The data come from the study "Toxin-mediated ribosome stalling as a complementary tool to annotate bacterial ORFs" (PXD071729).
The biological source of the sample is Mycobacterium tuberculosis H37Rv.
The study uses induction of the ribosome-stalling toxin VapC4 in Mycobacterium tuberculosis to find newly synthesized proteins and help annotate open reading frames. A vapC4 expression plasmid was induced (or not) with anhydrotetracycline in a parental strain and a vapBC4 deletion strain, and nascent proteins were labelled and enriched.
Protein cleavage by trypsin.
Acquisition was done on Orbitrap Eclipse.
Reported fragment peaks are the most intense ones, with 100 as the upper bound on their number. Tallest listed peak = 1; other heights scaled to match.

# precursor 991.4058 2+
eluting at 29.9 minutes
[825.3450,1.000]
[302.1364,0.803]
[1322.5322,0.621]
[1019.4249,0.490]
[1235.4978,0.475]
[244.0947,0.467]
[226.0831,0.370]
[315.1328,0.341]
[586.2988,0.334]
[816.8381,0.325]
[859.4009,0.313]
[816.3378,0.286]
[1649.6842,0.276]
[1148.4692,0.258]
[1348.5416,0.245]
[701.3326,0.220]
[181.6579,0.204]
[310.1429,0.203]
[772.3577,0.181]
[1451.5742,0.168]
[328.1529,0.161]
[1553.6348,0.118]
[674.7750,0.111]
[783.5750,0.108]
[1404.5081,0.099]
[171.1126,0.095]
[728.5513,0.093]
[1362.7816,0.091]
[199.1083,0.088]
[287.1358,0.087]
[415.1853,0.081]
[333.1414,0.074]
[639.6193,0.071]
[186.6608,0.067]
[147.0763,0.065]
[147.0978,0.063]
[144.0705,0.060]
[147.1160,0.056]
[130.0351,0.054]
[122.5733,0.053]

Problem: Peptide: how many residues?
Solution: 19 residues.

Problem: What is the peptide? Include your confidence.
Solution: SSSAPTESSEC[Carbamidomethyl]SADRQPGE (confidence 99%)

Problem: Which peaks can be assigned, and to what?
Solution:
| m/z | ion |
|---|---|
| 147.0763 | a2 |
| 171.1126 | PT-28 internal |
| 199.1083 | PT internal |
| 244.0947 | b3-18 |
| 302.1364 | y3 |
| 310.1429 | PTE-18 internal |
| 315.1328 | b4-18 |
| 328.1529 | PTE internal |
| 333.1414 | b4 |
| 415.1853 | PTES internal |
| 586.2988 | y5 |
| 701.3326 | y6 |
| 772.3577 | y7 |
| 816.3378 | b9-18 |
| 816.8381 | y15-17^2 |
| 825.3450 | y15^2 |
| 859.4009 | y8 |
| 1019.4249 | y9 |
| 1148.4692 | y10 |
| 1235.4978 | y11 |
| 1322.5322 | y12 |
| 1451.5742 | y13 |
| 1649.6842 | y15 |

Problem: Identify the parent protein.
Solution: Conserved protein (Rv1978, O53979), residues 264 to 282.

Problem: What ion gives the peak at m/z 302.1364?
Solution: The peak at m/z 302.1364 belongs to y3, i.e. the last 3 residues (PGE), charge 1+.